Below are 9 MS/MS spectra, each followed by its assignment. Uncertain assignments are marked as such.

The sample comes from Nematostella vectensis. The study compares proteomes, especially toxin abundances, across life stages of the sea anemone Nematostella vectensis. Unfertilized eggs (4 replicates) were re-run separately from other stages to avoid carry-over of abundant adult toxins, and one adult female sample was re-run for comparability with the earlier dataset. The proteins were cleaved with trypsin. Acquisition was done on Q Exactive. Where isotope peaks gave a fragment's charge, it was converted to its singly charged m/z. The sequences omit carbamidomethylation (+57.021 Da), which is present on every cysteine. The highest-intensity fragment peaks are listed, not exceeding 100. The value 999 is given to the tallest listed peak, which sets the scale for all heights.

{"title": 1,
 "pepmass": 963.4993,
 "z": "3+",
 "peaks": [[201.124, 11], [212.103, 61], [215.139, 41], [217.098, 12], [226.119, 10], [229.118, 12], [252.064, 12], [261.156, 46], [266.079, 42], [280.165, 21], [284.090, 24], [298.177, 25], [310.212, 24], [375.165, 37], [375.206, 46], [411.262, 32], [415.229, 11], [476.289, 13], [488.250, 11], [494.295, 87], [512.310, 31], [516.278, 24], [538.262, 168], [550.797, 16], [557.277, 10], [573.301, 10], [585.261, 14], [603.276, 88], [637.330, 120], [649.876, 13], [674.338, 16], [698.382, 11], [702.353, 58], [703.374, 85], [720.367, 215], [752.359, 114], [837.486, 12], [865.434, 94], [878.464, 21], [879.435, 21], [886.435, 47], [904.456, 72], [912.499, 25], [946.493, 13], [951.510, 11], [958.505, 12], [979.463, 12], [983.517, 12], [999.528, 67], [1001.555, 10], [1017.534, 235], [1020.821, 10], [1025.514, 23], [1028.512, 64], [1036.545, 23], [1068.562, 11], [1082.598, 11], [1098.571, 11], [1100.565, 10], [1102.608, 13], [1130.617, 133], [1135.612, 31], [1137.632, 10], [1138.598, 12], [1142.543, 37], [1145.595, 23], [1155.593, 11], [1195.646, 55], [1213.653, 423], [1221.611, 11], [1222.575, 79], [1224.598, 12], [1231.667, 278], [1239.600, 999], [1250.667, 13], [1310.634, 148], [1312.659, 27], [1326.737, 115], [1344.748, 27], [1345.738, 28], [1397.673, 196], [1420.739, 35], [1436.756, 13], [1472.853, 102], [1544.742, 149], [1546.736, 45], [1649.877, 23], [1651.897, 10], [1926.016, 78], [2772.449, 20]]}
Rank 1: KSQATGFPSLITIFSAPNYLDVYNNK (secure, 99%)
Elemental formula: C133H202N32O40 | Precursor error: +0.2 ppm | Explained intensity: 78% | Residues whose order the peaks leave open: K1-A4, Y23-N24, N25-K26
Marked peaks: 201.124 (int. SL), 212.103 (int. PN), 215.139 (int. IT), 229.118 (int. LD), 261.156 (y2), 280.165 (int. PSL-H2O), 298.177 (int. PSL), 375.165 (int. PNY), 411.262 (int. PSLI), 415.229 (b4), 488.250 (int. PNYL), 512.310 (int. PSLIT), 516.278 (b5), 538.262 (y4), 573.301 (b6), 603.276 (int. PNYLD), 637.330 (y5), 702.353 (b7-H2O), 720.367 (b7), 752.359 (y6), 865.434 (y7), 886.435 (b9-H2O), 904.456 (b9), 999.528 (b10-H2O), 1017.534 (b10), 1028.512 (y8), 1036.545 (y18++), 1130.617 (b11), 1142.543 (y9), 1213.653 (b12-H2O), 1222.575 (y10-NH3), 1231.667 (b12), 1239.600 (y10), 1310.634 (y11), 1326.737 (b13-H2O), 1344.748 (b13), 1397.673 (y12), 1544.742 (y13), 1649.877 (b16)

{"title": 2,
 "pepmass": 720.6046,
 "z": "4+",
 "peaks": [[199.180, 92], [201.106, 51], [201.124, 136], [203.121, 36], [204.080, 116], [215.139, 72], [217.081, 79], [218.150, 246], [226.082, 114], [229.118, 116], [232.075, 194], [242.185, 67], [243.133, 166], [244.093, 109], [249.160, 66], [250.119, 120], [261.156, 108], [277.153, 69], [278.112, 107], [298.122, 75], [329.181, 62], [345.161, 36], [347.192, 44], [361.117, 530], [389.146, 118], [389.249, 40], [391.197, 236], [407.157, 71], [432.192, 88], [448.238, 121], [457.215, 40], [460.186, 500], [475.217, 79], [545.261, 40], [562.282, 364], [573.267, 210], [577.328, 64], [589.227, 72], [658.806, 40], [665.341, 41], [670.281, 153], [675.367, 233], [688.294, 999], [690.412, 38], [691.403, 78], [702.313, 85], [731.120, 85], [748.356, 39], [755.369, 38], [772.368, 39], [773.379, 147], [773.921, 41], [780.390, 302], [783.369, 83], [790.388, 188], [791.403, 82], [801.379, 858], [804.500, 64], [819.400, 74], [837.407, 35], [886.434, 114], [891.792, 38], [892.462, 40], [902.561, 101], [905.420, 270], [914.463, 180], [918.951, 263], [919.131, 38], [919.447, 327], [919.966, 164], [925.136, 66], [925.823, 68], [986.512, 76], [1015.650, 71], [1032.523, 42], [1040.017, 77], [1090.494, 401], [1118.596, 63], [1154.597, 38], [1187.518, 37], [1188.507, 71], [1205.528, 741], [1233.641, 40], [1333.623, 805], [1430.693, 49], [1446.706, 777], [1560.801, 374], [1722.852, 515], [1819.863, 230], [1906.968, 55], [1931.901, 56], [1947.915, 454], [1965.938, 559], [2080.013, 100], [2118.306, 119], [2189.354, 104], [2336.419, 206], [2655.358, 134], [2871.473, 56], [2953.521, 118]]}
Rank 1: CAEVLDILENYLLKDGQDDINTEAK (secure, 99%)
Elemental formula: C123H199N31O46S | Precursor error: -0.5 ppm | Explained intensity: 74% | Residues whose order the peaks leave open: C1-A2, Y11-L12, G16-Q17, A24-K25
Marked peaks: 201.124 (y2-NH3), 204.080 (a2), 215.139 (int. LE-CO), 218.150 (y2), 226.082 (int. EN-H2O), 229.118 (int. EV), 232.075 (b2), 242.185 (int. LK), 243.133 (int. LE), 244.093 (int. EN), 249.160 (int. YL-CO), 250.119 (int. NY-CO), 277.153 (int. YL), 278.112 (int. NY), 329.181 (y3-H2O), 347.192 (y3), 361.117 (b3), 389.146 (int. ENY-H2O), 391.197 (int. NYL), 407.157 (int. ENY), 432.192 (a4), 448.238 (y4), 460.186 (b4), 545.261 (y5-NH3), 562.282 (y5), 573.267 (b5), 658.806 (y12-NH3++), 670.281 (b6-H2O), 675.367 (y6), 688.294 (b6), 783.369 (b7-H2O), 790.388 (y7), 801.379 (b7), 905.420 (y8), 914.463 (b8), 918.951 (y16++), 919.447 (y16++ isotope), 1040.017 (y18++), 1090.494 (y10), 1187.518 (y11-H2O), 1188.507 (y11-NH3), 1205.528 (y11), 1333.623 (y12), 1446.706 (y13), 1722.852 (y15), 1819.863 (y16-NH3), 1947.915 (y17-H2O), 1965.938 (y17)

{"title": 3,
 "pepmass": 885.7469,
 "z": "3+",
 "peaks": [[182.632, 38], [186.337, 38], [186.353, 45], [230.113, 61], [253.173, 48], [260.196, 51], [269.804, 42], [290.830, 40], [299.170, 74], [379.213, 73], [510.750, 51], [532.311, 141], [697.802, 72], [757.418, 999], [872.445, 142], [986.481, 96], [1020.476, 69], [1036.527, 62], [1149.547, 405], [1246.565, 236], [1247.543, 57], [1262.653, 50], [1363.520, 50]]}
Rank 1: GLQFCNHSGYTQLYNDPQGNTLK (probable, 90%)
Elemental formula: C115H171N33O38S | Precursor error: +0.2 ppm | Explained intensity: 81% | Residues whose order the peaks leave open: G1-Q3, F4-Q12, P17-Q18, G19-T21, L22-K23
Marked peaks: 230.113 (int. TQ), 260.196 (y2), 299.170 (b3), 379.213 (y7++), 532.311 (y5), 757.418 (y7), 872.445 (y8), 986.481 (y9), 1149.547 (y10), 1246.565 (b22-NH3++), 1247.543 (b11-H2O), 1262.653 (y11)

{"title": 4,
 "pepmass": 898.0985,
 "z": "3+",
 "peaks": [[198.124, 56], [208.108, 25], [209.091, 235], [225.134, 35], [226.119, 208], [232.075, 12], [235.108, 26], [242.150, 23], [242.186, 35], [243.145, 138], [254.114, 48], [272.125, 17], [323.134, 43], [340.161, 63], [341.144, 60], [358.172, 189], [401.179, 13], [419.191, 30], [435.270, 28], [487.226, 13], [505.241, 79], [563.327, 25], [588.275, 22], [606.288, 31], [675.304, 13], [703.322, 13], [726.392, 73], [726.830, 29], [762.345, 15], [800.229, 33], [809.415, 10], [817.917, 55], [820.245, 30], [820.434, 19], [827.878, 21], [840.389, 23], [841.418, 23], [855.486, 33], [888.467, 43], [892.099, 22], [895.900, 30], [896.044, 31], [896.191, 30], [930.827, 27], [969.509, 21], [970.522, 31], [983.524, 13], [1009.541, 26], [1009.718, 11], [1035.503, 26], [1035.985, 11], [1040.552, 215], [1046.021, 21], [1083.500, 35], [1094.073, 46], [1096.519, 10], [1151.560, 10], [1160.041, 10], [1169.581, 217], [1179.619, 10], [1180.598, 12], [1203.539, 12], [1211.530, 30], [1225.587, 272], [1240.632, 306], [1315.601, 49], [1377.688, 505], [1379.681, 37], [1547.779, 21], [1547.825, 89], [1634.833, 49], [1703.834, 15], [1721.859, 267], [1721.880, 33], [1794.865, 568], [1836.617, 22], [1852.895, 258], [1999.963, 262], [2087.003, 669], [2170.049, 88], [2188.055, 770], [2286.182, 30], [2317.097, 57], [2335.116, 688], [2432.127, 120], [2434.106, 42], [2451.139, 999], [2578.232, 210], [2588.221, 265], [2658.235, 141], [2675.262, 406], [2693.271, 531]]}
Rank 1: NKDFTSFMSSGIHAEGEKYQFLR (secure, 99%)
Elemental formula: C120H178N32O37S | Precursor error: -0.5 ppm | Explained intensity: 59% | Residues whose order the peaks leave open: G11-I12, E17-K18, F21-R23
Marked peaks: 225.134 (b2-H2O), 226.119 (b2-NH3), 235.108 (int. SF), 243.145 (b2), 340.161 (b3-H2O), 341.144 (b3-NH3), 358.172 (b3), 435.270 (y3), 487.226 (b4-H2O), 505.241 (b4), 563.327 (y4), 588.275 (b5-H2O), 606.288 (b5), 675.304 (b6-H2O), 726.392 (y5), 726.830 (b13++), 762.345 (b14++), 817.917 (y14++), 840.389 (b7), 892.099 (precursor-H2O+++), 983.524 (y7), 1035.503 (y18-NH3++), 1040.552 (y8), 1169.581 (y9), 1225.587 (y21++), 1240.632 (y10), 1315.601 (b12), 1377.688 (y11), 1547.779 (y13), 1634.833 (y14), 1703.834 (y15-H2O), 1721.859 (y15), 1852.895 (y16), 1999.963 (y17), 2087.003 (y18), 2170.049 (y19-H2O), 2188.055 (y19), 2317.097 (y20-H2O), 2335.116 (y20), 2432.127 (y21-H2O), 2578.232 (y22)

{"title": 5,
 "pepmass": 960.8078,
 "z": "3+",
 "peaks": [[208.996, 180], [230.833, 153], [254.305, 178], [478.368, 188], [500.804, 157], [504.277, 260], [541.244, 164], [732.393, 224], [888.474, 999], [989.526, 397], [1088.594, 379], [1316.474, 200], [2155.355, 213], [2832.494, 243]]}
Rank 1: EIPQGAENCFEGLTFVVTGVLDSIER (uncertain, 60%)
Marked peaks: 504.277 (y4), 732.393 (y6), 888.474 (y8), 989.526 (y9), 1088.594 (y10)

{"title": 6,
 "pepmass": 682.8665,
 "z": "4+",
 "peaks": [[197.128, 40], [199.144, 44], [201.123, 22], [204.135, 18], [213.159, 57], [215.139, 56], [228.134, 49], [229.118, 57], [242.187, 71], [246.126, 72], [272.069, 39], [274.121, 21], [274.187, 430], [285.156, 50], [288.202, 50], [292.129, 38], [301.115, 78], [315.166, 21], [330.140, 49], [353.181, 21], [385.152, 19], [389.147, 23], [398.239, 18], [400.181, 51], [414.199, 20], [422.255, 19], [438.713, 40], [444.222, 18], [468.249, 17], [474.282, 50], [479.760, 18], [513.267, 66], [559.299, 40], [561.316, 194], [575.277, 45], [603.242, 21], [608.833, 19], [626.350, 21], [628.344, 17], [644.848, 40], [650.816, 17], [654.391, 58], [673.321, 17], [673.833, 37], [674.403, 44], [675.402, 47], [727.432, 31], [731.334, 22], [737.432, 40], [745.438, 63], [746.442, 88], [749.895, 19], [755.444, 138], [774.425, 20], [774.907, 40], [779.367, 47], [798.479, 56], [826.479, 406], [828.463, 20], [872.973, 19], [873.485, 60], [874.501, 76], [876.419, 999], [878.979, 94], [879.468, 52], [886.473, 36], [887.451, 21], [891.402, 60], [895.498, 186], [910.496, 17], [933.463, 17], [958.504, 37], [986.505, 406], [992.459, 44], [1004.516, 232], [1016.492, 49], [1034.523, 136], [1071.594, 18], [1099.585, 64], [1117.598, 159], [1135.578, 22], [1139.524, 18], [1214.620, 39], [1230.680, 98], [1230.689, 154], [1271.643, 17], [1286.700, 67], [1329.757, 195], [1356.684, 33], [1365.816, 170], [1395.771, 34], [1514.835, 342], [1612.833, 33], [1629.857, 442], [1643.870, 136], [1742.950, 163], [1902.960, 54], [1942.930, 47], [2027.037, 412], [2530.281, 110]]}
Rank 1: VVLRGETACIDGQVLLKPGFGEDVR (secure, 99%)
Elemental formula: C119H198N34O37S | Precursor error: -0.3 ppm | Explained intensity: 62% | Residues whose order the peaks leave open: L3-E6, G19-F20, G21-D23, V24-R25
Marked peaks: 199.144 (b2), 201.123 (int. ID-CO), 213.159 (int. VL), 228.134 (int. QV), 229.118 (int. ID), 242.187 (int. LK), 246.126 (int. CI-CO), 274.121 (int. CI), 274.187 (y2), 285.156 (int. GQV), 301.115 (int. DGQ), 389.147 (int. CID), 398.239 (int. GQVL), 400.181 (int. DGQV), 414.199 (int. IDGQ), 438.713 (y8++), 444.222 (int. RGET), 559.299 (y10++), 575.277 (y5), 603.242 (int. PGFGED), 654.391 (b6), 737.432 (b7-H2O), 749.895 (b14++), 755.444 (b7), 779.367 (y7), 798.479 (a8), 826.479 (b8), 876.419 (y8), 986.505 (b9), 1004.516 (y9), 1071.594 (a10), 1099.585 (b10), 1117.598 (y10), 1214.620 (b11), 1230.680 (y11), 1271.643 (b12), 1329.757 (y12), 1514.835 (y14), 1612.833 (y15-NH3), 1629.857 (y15), 1742.950 (y16), 1902.960 (y17), 2530.281 (y23)

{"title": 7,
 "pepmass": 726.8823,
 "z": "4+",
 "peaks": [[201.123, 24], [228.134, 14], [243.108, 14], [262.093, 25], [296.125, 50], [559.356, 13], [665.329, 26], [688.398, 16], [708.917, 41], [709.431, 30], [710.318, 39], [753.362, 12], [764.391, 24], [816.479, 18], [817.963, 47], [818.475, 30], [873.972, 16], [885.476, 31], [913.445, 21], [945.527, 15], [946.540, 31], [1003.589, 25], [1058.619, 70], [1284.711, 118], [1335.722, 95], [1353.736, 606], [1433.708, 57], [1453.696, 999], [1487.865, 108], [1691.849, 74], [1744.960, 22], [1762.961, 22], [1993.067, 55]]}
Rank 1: EVQNQEAITEQFAGLDKGPATFGVVKK (uncertain, 60%)
Marked peaks: 201.123 (a2), 708.917 (y14++), 710.318 (b6-H2O), 817.963 (y16++), 1003.589 (y10), 1487.865 (y15), 1744.960 (y17-H2O), 1762.961 (y17), 1993.067 (y19)

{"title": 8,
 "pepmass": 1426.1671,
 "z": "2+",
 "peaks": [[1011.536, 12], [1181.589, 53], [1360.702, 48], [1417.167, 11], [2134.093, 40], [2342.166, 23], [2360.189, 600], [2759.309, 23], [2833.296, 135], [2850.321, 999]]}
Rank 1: CESDPEAFIGIACEMIPLEVVCRR (uncertain, 60%)
Marked peaks: 1011.536 (y8-NH3), 1417.167 (precursor-H2O++), 2134.093 (y18), 2342.166 (y20-H2O), 2360.189 (y20)

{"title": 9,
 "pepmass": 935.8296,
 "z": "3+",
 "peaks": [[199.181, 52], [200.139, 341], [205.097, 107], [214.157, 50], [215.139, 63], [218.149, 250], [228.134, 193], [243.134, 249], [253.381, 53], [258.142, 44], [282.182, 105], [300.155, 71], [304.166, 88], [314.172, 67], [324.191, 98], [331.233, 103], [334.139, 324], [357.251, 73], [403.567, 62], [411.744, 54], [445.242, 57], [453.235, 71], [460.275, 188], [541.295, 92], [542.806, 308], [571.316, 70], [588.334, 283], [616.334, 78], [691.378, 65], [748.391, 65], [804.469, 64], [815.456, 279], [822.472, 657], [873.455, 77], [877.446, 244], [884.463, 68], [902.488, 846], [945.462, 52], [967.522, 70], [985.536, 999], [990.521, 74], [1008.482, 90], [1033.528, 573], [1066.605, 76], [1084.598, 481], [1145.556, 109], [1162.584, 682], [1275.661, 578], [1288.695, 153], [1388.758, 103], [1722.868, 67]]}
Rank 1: QVLEAPALYVFGELIEMSNIQELAK (secure, 99%)
Elemental formula: C128H205N29O39S | Precursor error: -0.0 ppm | Explained intensity: 85% | Residues whose order the peaks leave open: Q1-V2, L3-A5, P6-L8, F11-G12, N19-I20, A24-K25
Marked peaks: 200.139 (a2), 205.097 (int. FG), 215.139 (int. LE-CO), 218.149 (y2), 228.134 (b2), 243.134 (int. LE), 282.182 (int. PAL), 300.155 (int. GEL), 304.166 (int. VFG), 314.172 (int. LEA), 324.191 (b3-NH3), 331.233 (y3), 334.139 (int. FGE), 445.242 (int. PALY), 453.235 (b4-NH3), 460.275 (y4), 541.295 (b5), 571.316 (y5-NH3), 588.334 (y5), 691.378 (b7-H2O), 804.469 (b8-H2O), 815.456 (y7), 822.472 (b8), 902.488 (y8), 967.522 (b9-H2O), 985.536 (b9), 1033.528 (y9), 1066.605 (b10-H2O), 1084.598 (b10), 1145.556 (y10-NH3), 1162.584 (y10), 1275.661 (y11), 1288.695 (b12), 1388.758 (y12)